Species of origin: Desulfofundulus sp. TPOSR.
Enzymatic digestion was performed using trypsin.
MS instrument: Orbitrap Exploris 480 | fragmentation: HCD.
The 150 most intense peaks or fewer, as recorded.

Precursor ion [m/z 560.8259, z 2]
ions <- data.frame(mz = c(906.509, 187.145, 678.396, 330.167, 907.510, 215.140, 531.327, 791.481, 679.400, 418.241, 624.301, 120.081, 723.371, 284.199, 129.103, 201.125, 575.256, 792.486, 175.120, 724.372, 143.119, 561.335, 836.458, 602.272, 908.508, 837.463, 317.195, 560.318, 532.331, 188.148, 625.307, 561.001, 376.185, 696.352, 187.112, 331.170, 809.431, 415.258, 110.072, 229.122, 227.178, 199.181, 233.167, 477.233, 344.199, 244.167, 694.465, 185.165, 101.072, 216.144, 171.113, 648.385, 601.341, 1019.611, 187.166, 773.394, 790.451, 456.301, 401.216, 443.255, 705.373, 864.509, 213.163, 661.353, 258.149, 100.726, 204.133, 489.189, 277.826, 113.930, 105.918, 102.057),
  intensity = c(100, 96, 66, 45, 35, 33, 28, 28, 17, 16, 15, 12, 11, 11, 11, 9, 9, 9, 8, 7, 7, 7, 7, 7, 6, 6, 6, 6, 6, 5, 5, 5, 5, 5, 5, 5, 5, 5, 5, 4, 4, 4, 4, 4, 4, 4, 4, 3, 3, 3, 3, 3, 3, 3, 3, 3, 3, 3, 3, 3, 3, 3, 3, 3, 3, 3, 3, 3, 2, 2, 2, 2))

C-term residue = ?
R, arginine.

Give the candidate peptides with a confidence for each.
TLDIFLTAAR, 99%

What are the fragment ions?
immonium F 120.081; y1 175.120; a2 187.145; a2 isotope 188.148; b2 215.140; b2 isotope 216.144; y3 317.195; b3 330.167; b3 isotope 331.170; int DIF 376.185; y4-NH3 401.216; a4 415.258; y4 418.241; b4 443.255; y5 531.327; y5 isotope 532.331; y6 678.396; y6 isotope 679.400; y7 791.481; y7 isotope 792.486; y8 906.509; y8 isotope 907.510; y8 2nd isotope 908.508

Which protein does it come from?
Cobalt-precorrin 6A reductase (SAMN02745219_00949, A0A1M6DKD1, Desulfofundulus thermosubterraneus), residues 137 to 146.

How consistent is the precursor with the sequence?
Calc. m/z 560.8217, error +7.5 ppm.

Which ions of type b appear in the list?
b2, b3 and b4.

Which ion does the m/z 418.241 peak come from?
You are looking at y4 at m/z 418.241, which corresponds to the last 4 residues (TAAR), charge 1+.